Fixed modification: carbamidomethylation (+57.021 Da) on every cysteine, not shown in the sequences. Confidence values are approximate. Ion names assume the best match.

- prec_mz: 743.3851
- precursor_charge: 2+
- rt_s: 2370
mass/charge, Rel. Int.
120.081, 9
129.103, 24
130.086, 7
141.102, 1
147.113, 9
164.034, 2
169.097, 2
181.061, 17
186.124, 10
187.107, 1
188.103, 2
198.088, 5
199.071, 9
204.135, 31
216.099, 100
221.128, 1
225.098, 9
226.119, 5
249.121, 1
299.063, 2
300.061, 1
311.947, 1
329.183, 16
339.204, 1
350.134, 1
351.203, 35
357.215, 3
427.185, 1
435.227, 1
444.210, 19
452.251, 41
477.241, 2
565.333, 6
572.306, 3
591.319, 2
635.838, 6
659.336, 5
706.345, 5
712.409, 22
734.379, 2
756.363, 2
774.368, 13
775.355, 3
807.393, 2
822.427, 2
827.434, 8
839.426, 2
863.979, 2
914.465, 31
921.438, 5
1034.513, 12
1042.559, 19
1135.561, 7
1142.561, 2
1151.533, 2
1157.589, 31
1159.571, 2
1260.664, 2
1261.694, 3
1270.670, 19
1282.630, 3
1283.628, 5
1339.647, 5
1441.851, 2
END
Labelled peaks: 120.081 (immonium F), 129.103 (y1-H2O), 130.086 (y1-NH3), 147.113 (y1), 186.124 (y2-H2O), 187.107 (y2-NH3), 188.103 (a2), 198.088 (b2-H2O), 199.071 (b2-NH3), 204.135 (y2), 216.099 (b2), 329.183 (b3), 350.134 (int(SDF)), 351.203 (y3), 357.215 (int(IDK)), 427.185 (b4-NH3), 435.227 (y4-NH3), 444.210 (b4), 452.251 (y4), 565.333 (y5), 572.306 (b5), 635.838 (y11++), 659.336 (b6), 712.409 (y6), 734.379 (p-H2O++), 756.363 (b7-H2O), 774.368 (b7), 827.434 (y7), 914.465 (y8), 921.438 (b8), 1034.513 (b9), 1042.559 (y9), 1135.561 (b10), 1157.589 (y10), 1270.670 (y11), 1282.630 (b11), 1339.647 (b12)
Possible identities:
  SQIDKSDFITFGK, 99%
Modifications: none
Monoisotopic mass: 1484.7511 Da
Explained intensity: 87%
Backbone bonds with an ion: 11 of 12
Residues the ladder does not order: S1-Q2

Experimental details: The sample material stems from Homo sapiens. MS2 fragmentation method: HCD.